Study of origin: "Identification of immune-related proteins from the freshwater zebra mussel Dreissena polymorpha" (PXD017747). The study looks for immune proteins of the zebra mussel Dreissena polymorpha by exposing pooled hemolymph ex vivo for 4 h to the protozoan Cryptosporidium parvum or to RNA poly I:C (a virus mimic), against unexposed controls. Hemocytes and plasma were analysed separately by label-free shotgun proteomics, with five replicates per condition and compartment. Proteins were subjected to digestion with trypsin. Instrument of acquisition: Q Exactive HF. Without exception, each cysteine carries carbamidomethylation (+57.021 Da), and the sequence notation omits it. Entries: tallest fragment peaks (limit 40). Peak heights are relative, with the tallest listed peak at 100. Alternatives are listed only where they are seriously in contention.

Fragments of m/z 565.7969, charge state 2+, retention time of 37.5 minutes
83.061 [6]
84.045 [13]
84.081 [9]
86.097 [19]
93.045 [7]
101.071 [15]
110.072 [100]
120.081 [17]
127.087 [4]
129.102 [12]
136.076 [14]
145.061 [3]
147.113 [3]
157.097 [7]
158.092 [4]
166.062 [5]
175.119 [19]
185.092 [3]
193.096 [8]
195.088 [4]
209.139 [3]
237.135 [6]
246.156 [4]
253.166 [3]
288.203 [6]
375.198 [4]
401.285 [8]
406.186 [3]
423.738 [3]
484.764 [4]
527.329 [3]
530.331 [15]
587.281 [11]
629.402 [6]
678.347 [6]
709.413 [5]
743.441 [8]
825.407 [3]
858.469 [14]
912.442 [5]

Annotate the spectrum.
| m/z | ion |
|---|---|
| 84.045 | Imm-E-18 |
| 86.097 | Imm-L/I |
| 101.071 | Imm-Q |
| 145.061 | b(2) |
| 158.092 | y(1)-17 |
| 175.119 | y(1) |
| 288.203 | y(2) |
| 401.285 | y(3) |
| 484.764 | y(8)-18^2 |
| 530.331 | y(4) |
| 629.402 | y(5) |
| 743.441 | y(6) |
| 858.469 | y(7) |

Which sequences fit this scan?
GSQDNVEIIR (confidence 90%)
Probably co-isolated: GYSFTTTAER (2+), giving y(3) 375.198, y(6) 678.347, y(7) 825.407, y(8) 912.442